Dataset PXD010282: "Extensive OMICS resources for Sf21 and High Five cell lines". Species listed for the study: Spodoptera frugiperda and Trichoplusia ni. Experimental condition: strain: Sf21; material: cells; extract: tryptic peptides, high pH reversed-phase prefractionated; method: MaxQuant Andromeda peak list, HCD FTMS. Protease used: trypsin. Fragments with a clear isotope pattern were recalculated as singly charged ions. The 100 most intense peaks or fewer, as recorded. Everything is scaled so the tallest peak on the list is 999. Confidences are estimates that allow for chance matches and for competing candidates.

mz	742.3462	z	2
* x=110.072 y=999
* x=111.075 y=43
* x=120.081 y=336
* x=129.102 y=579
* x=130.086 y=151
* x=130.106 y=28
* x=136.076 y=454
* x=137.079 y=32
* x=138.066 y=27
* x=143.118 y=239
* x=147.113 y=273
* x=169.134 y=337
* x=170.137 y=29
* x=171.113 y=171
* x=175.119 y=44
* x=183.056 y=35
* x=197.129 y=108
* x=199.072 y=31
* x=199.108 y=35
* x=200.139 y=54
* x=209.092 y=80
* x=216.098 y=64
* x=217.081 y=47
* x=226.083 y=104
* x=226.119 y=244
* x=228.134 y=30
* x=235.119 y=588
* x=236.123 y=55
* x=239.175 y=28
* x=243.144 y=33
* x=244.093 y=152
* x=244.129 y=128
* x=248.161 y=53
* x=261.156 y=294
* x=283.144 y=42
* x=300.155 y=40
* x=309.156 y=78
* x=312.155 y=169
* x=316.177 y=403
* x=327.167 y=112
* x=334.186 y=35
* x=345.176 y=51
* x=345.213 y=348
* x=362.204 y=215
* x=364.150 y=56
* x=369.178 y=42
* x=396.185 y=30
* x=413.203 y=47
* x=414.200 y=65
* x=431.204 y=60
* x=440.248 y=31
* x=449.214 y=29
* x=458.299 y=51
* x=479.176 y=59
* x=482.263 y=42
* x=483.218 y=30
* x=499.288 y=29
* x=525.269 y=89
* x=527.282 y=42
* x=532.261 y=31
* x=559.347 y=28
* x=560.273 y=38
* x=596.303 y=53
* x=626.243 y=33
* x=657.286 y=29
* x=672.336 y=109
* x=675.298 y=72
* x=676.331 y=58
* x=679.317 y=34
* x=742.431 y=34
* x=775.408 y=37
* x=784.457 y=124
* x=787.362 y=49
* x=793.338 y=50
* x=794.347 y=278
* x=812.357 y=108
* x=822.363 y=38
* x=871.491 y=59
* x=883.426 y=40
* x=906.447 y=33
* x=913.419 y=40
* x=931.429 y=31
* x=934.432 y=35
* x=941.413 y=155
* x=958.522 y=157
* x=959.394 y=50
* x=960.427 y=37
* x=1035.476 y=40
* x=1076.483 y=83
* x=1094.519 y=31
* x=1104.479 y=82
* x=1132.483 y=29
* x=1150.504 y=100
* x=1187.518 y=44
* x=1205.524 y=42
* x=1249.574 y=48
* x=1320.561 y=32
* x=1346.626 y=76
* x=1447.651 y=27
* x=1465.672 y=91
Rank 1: HPVDTFDFYTNK
Est. probability: 99%
Modifications: none
Chemical formula: C69H94N16O21
Monoisotopic mass: 1482.6779 Da
Mass error: -0.1 ppm
Intensity explained: 67%
Order taken from the database: none
Explained peaks: 110.072 H immonium; 111.075 H immonium isotope; 120.081 F immonium; 129.102 y1-H2O+; 130.086 y1-NH3+; 130.106 y1-H2O+ isotope; 136.076 Y immonium; 137.079 Y immonium isotope; 147.113 y1+; 169.134 int PV-CO; 170.137 int PV-CO isotope; 197.129 int PV; 199.072 int DT-H2O; 216.098 int TN; 217.081 int DT; 235.119 b2+; 236.123 b2+ isotope; 243.144 y2-H2O+; 244.129 y2-NH3+; 261.156 y2+; 312.155 int PVD; 316.177 b3-H2O+; 334.186 b3+; 345.176 y3-NH3+; 362.204 y3+; 364.150 int DTF; 413.203 int PVDT; 431.204 b4-H2O+; 449.214 b4+; 479.176 int DTFD; 525.269 y4+; 560.273 int PVDTF; 672.336 y5+; 675.298 int PVDTFD; 679.317 b6-H2O+; 787.362 y6+; 794.347 b7-H2O+; 812.357 b7+; 934.432 y7+; 941.413 b8-H2O+; 1035.476 y8+; 1104.479 b9-H2O+; 1150.504 y9+; 1205.524 b10-H2O+; 1249.574 y10+; 1320.561 b11-NH3+; 1346.626 y11+